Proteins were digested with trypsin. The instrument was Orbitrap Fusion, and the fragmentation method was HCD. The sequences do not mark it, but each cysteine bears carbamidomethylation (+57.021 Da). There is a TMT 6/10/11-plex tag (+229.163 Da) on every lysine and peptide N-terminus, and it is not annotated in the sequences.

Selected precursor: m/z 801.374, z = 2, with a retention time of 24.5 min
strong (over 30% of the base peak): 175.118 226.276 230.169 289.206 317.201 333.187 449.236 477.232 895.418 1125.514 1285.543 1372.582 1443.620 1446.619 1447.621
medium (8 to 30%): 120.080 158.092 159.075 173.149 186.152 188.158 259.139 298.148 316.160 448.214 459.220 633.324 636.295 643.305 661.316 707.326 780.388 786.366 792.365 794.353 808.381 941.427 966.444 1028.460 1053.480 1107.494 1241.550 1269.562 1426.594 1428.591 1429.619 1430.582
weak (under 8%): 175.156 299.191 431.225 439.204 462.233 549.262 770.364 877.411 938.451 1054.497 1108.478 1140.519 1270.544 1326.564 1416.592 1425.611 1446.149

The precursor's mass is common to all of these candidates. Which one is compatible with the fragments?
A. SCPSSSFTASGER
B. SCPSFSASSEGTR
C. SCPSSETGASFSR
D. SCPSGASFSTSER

Option B: SCPSFSASSEGTR.

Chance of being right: 99%
Ions assigned: 120.080 imm. F, 158.092 y1-NH3, 159.075 internal SA, 175.118 y1, 230.169 tag ion, 259.139 y2-NH3, 289.206 a1, 316.160 y3-NH3, 317.201 b1, 333.187 y3, 449.236 a2, 459.220 b2-H2O, 462.233 y4, 477.232 b2, 549.262 y5, 633.324 a4, 636.295 y6, 643.305 b4-H2O, 661.316 b4, 707.326 y7, 780.388 a5, 792.365 prec-H2O²⁺, 794.353 y8, 808.381 b5, 877.411 b6-H2O, 895.418 b6, 938.451 a7, 941.427 y9, 966.444 b7, 1028.460 y10, 1053.480 b8, 1107.494 y11-H2O, 1108.478 y11-NH3, 1125.514 y11, 1140.519 b9, 1269.562 b10, 1285.543 y12, 1326.564 b11